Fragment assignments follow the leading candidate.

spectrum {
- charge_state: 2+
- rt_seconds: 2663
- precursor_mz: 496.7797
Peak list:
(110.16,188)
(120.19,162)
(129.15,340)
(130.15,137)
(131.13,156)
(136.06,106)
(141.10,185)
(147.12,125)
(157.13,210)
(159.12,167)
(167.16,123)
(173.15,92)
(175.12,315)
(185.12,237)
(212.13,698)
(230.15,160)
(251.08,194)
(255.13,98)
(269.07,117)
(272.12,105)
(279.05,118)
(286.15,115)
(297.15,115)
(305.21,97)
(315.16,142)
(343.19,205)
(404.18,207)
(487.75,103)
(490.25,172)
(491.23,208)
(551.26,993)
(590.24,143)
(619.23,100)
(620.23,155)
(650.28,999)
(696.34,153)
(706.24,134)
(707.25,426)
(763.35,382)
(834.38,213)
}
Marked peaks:
- y1, 175.12
- y3, 404.18
- y4, 551.26
- y5, 650.28
- y6, 763.35
- y7, 834.38
- b2, 159.12
- b3, 230.15
- b4, 343.19
- y1-18, 157.13
- y2-17, 286.15
- b2-18, 141.10
- b3-18, 212.13
- a2, 131.13
- precursor-18^2, 487.75
- immonium F, 120.19
Assignment: GTALVFTQR
Posterior probability: 0.99
PTMs: none
Chemical formula: C44H73N13O13
Error: -0.2 ppm
Matched intensity: 58%
Residues the ladder does not order: G1-T2, T7-Q8

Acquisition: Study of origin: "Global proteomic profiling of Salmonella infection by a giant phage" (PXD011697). Derived from Salmonella phage SPN3US. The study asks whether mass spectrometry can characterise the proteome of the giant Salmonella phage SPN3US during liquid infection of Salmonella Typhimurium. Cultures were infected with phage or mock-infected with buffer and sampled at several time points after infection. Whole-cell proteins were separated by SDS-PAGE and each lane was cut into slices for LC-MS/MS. The enzyme used for digestion was trypsin. The peptides were measured on Orbitrap Fusion Lumos. Fragment masses are of low resolution, good to about 0.5 m/z.